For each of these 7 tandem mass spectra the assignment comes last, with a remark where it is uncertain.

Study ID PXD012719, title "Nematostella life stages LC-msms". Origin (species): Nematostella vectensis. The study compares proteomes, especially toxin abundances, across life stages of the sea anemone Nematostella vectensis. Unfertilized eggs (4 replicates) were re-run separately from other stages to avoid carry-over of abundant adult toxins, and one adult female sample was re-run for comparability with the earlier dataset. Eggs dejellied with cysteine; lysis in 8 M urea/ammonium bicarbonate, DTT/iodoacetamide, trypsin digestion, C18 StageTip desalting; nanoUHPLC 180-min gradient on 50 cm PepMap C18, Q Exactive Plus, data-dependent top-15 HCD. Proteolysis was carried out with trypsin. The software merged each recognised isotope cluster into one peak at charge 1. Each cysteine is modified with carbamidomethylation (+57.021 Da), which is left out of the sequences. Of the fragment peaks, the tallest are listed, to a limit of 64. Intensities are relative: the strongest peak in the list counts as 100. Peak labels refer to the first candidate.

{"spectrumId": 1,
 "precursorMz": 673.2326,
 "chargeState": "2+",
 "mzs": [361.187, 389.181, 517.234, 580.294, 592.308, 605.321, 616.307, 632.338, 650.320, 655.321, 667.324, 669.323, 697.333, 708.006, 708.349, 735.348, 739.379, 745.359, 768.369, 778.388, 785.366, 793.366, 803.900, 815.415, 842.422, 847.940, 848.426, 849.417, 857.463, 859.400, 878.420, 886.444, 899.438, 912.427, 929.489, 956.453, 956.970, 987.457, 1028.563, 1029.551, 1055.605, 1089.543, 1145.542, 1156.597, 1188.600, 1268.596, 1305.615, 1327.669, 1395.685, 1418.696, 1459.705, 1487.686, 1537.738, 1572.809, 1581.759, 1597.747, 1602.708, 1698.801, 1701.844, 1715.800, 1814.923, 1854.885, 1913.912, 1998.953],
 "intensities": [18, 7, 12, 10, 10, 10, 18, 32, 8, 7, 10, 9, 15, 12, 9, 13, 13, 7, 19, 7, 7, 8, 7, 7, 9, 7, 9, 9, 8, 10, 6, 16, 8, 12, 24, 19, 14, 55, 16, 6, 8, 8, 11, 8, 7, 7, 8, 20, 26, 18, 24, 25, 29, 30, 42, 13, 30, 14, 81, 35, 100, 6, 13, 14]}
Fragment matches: -
Proposed sequence: not identified

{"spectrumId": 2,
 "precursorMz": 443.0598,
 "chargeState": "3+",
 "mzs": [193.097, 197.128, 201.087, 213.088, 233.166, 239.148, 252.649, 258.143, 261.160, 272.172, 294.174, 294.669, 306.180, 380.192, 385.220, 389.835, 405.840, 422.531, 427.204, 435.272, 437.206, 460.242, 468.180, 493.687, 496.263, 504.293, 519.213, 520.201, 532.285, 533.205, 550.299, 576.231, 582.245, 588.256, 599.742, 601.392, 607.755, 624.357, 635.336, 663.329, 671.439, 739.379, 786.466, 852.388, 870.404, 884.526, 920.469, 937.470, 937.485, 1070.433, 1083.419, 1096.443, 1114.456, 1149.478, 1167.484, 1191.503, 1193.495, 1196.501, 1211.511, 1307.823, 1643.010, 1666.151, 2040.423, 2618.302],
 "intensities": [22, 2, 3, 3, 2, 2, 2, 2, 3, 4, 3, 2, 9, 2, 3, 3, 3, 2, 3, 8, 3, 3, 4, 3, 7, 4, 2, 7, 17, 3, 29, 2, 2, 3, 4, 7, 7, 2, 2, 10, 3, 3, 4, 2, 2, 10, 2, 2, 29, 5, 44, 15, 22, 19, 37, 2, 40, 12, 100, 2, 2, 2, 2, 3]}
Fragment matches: -
Proposed sequence: unassigned

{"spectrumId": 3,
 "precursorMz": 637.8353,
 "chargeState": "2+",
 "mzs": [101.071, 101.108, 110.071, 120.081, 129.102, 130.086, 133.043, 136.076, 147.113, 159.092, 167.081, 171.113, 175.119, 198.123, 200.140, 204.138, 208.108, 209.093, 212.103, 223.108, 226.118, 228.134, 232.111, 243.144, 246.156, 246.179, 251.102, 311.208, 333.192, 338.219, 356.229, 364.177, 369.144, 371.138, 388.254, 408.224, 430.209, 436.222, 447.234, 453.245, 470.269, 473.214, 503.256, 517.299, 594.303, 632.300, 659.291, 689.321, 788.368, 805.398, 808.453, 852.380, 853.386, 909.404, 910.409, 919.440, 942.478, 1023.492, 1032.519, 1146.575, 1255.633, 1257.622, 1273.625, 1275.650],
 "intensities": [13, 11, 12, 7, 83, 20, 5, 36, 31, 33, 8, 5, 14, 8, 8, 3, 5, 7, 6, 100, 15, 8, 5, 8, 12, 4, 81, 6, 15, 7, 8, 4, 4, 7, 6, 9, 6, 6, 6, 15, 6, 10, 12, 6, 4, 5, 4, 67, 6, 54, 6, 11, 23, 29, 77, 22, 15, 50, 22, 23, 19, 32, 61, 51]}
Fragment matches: -
Proposed sequence: unidentified

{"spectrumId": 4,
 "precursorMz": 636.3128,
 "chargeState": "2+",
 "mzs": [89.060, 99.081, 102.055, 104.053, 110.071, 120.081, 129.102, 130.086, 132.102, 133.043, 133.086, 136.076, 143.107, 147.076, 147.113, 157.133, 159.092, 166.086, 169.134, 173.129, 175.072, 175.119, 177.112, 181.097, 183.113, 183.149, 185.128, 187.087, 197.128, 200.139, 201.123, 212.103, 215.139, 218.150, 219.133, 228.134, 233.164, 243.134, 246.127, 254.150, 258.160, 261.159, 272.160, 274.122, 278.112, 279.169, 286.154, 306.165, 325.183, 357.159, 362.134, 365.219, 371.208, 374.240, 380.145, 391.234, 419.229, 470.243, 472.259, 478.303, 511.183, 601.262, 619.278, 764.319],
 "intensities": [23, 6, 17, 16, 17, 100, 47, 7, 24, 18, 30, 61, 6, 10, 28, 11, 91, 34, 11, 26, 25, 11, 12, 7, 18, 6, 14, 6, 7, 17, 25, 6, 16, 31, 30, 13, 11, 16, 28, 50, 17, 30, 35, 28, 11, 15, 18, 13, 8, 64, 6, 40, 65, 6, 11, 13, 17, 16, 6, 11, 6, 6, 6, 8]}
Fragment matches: -
Proposed sequence: unknown

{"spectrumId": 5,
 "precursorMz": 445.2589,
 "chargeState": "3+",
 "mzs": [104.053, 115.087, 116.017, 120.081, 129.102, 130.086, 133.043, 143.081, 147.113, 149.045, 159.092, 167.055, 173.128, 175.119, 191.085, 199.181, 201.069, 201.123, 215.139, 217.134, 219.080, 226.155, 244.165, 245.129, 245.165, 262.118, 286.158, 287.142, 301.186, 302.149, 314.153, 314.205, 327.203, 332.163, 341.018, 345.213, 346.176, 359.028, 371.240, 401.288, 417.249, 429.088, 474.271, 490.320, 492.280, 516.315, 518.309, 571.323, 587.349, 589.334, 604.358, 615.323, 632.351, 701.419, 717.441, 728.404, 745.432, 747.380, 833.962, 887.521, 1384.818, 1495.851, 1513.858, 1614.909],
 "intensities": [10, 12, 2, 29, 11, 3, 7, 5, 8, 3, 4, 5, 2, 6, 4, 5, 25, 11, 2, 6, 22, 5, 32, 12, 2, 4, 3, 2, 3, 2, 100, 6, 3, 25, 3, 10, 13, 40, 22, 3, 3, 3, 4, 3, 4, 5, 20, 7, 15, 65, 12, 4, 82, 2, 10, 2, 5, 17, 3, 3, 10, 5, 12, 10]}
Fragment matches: -
Proposed sequence: not identified

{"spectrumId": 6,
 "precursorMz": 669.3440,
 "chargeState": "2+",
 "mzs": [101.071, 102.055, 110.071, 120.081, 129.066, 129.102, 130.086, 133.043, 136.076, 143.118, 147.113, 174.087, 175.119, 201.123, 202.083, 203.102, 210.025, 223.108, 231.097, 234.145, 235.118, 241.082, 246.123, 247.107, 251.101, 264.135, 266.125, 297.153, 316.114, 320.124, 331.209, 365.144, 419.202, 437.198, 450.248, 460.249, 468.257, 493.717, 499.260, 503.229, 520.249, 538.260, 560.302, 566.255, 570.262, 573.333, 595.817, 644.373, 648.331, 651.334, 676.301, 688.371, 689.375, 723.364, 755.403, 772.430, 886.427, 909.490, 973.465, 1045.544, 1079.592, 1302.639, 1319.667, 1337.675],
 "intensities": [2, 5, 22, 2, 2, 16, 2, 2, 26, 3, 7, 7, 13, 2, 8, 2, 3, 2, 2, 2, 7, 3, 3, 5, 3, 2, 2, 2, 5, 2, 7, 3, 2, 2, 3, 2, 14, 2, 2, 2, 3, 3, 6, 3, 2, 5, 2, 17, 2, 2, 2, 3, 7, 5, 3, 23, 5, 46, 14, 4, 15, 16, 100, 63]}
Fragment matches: -
Proposed sequence: unassigned

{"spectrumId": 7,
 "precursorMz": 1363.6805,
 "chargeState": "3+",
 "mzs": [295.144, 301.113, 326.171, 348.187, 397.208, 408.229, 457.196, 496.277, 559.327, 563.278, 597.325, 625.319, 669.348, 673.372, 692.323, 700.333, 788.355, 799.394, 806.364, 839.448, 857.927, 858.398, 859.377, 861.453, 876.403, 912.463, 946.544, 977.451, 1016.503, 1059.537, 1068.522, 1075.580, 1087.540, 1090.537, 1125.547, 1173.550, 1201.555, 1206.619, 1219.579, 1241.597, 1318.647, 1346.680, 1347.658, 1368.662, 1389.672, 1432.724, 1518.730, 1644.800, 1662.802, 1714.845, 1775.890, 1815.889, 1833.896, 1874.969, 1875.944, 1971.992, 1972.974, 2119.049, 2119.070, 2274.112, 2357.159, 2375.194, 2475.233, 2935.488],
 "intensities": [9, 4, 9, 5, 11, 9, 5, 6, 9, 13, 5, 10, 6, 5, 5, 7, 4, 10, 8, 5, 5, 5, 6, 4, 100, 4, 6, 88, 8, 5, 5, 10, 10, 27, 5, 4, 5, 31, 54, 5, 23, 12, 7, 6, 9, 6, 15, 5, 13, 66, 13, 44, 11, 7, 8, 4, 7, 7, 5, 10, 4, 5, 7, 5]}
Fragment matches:
348.187,y_3 +NSK
563.278,y_5 +SQ
692.323,y_6 +E
876.403,y_8 +PS
977.451,y_9 +T
1090.537,y_10 +I
1219.579,y_11 +E
1318.647,y_12 +V
1389.672,y_13 +A
1518.730,y_14 +E
1714.845,y_16 +PV
857.927,y_16++
1815.889,y_17 +T
1971.992,y_19 +GV
295.144,b_2 +FF
408.229,b_3 +I
946.544,b_8
1075.580,b_9 +E
1206.619,b_10 +M
1432.724,b_12 +PE
1662.802,b_14 +TE
1775.890,b_15 +L
1874.969,b_16 +V
1059.537,b_18++ +NE
2274.112,b_20 +GV
2375.194,b_21 +T
858.398,y_8-H2O
859.377,y_8-NH3
1201.555,y_11-H2O
1644.800,b_14-H2O
2357.159,b_21-H2O
301.113,int(NEG)
326.171,int(PVE)
397.208,int(PVEA)
496.277,int(PVEAV)
625.319,int(PVEAVE)
669.348,int(PETELV)
Proposed sequence: FFIVDKPVEMPETELVNEGVTPVEAVEITPSESQNSK
Confidence: very strong, 99%
Modified residues: none
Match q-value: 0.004